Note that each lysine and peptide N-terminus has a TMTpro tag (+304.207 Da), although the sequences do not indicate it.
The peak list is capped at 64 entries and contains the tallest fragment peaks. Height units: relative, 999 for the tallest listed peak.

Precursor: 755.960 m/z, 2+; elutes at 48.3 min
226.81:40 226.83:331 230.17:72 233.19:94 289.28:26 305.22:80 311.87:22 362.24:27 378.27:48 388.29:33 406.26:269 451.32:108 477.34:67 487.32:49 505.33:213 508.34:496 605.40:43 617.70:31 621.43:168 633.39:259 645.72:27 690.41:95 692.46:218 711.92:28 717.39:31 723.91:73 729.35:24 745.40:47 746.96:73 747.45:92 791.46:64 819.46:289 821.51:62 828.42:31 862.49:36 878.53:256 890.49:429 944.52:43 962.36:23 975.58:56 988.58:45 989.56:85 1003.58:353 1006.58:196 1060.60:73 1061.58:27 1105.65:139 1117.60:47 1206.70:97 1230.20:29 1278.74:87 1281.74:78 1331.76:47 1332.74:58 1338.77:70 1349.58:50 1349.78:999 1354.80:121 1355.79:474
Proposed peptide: TVQGEAIGK
Match probability: 99%
PTMs: only the fixed ones
Intensity explained: 57%
Protein's organism: Bdellovibrio bacteriovorus
Measured neutral mass: 1509.905 Da
Order not shown by the fragments: none
Marked peaks:
226.81 40 ?
226.83 331 ?
230.17 72 ?
233.19 94 ?
289.28 26 ?
305.22 80 ?
311.87 22 ?
362.24 27 ?
378.27 48 a1
388.29 33 ?
406.26 269 b1
451.32 108 y1
477.34 67 a2
487.32 49 b2-H2O
505.33 213 b2
508.34 496 y2
605.40 43 a3
617.70 31 ?
621.43 168 y3
633.39 259 b3
645.72 27 ?
690.41 95 b4
692.46 218 y4
711.92 28 ?
717.39 31 ?
723.91 73 ?
729.35 24 ?
745.40 47 ?
746.96 73 prec-H2O^2
747.45 92 prec-NH3^2
791.46 64 a5
819.46 289 b5
821.51 62 y5
828.42 31 ?
862.49 36 a6
878.53 256 y6
890.49 429 b6
944.52 43 ?
962.36 23 ?
975.58 56 a7
988.58 45 y7-H2O
989.56 85 y7-NH3
1003.58 353 b7
1006.58 196 y7
1060.60 73 b8
1061.58 27 ?
1105.65 139 y8
1117.60 47 ?
1206.70 97 ?
1230.20 29 ?
1278.74 87 ?
1281.74 78 ?
1331.76 47 ?
1332.74 58 ?
1338.77 70 ?
1349.58 50 ?
1349.78 999 ?
1354.80 121 ?
1355.79 474 ?

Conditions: Enzyme: trypsin. Data acquired on Orbitrap Fusion Lumos.